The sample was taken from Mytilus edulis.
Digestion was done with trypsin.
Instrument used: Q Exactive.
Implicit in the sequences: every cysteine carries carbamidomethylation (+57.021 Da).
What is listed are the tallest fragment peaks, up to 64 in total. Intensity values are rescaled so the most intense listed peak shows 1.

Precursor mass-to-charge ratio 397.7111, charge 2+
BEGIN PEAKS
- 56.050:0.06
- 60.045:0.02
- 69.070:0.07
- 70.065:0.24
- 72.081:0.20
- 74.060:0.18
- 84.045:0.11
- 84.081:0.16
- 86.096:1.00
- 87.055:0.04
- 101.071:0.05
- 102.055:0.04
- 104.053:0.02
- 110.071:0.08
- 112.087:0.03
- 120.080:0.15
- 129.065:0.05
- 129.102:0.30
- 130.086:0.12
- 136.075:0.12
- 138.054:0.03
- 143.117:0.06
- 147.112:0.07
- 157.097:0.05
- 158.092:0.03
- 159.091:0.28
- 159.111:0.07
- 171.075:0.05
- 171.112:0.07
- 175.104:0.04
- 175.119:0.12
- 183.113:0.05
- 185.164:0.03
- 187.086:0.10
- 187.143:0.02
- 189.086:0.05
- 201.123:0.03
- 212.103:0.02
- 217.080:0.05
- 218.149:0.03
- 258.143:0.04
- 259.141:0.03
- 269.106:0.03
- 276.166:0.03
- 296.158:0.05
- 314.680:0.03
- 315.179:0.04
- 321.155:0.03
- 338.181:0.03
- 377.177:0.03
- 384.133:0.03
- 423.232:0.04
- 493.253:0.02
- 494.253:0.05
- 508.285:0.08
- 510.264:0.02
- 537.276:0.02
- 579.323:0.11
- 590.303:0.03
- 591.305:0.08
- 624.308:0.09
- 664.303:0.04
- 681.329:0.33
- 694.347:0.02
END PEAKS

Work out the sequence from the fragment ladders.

The precursor m/z of 397.7111 at charge 2+ translates to a neutral mass of 793.408 Da.

Take water plus a proton (19.018) as the start and read the y series from the C-terminus:
y1 175.119: +156.101 = R
y2 276.166: +101.047 = T
y3 423.232: +147.066 = F
y4 537.276: +114.044 = N
y5 624.308: +87.032 = S
y6 681.329: +57.021 = G
Spacing between the final y ion and MH+: 113.09 = L/I

In the b series, reading runs from the N-terminus and begins at a proton (1.007):
b2 171.112: +170.105 = a gap, perhaps A + V, or G + L/I
b3 258.143: +87.031 = S

The peptide comes out as IGSNFTR, calculated mass 793.408 Da. The mass differences alone cannot distinguish L from I.

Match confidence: 0.99
Fragment matches: y1 (175.119) | y2 (276.166) | y3 (423.232) | y4 (537.276) | y5 (624.308) | y6 (681.329) | b2 (171.112) | b3 (258.143) | y1-NH3 (158.092) | y2-NH3 (259.141) | y6-NH3 (664.303) | a2 (143.117) | imm S (60.045) | imm T (74.060) | imm L/I (86.096) | imm N (87.055) | imm R-NH3 (112.087) | imm F (120.080)